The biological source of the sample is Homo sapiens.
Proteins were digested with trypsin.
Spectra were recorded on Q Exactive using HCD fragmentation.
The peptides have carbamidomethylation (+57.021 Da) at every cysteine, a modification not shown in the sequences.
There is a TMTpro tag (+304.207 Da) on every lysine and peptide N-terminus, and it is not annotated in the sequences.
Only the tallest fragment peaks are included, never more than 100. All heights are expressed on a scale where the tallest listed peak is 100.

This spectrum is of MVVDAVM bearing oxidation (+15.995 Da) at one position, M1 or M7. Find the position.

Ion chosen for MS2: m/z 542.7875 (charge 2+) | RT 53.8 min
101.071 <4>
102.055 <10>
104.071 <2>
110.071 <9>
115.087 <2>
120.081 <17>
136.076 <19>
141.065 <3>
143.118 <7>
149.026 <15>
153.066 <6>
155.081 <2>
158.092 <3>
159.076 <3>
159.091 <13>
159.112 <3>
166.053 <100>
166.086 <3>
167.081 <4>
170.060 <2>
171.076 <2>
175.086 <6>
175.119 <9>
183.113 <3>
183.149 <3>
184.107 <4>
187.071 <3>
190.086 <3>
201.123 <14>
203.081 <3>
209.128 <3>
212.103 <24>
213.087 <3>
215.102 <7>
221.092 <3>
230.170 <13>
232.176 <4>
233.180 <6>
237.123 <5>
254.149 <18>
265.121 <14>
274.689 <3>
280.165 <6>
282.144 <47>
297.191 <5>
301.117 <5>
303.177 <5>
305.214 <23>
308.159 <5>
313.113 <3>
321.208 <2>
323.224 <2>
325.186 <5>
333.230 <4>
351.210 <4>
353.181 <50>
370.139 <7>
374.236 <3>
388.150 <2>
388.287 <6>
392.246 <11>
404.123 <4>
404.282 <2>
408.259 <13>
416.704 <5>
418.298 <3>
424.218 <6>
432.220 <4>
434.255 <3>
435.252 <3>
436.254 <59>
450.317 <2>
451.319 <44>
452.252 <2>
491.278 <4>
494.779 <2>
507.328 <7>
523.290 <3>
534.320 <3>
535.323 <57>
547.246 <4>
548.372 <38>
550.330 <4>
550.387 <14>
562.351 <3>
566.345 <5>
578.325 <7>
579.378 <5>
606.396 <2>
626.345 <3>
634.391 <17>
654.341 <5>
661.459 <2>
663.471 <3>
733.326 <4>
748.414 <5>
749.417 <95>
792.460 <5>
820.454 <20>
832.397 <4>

Localized to M7: MVVDAVM(ox). The ion evidence from y1 at 166.053, b1 at 436.254 and b4 at 749.417 matches a modified M7 and not a modification on M1.

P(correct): 99%
Annotated peaks: 166.053 y1 | 749.417 b4 | 436.254 b1 | 535.323 b2 | 305.214 cleaved tag | 820.454 b5 | 634.391 b3 | 265.121 y2 | 201.123 y2-CH4SO | 408.259 a1 | 102.055 y1-CH4SO | 507.328 a2 | 792.460 a5 | 606.396 a3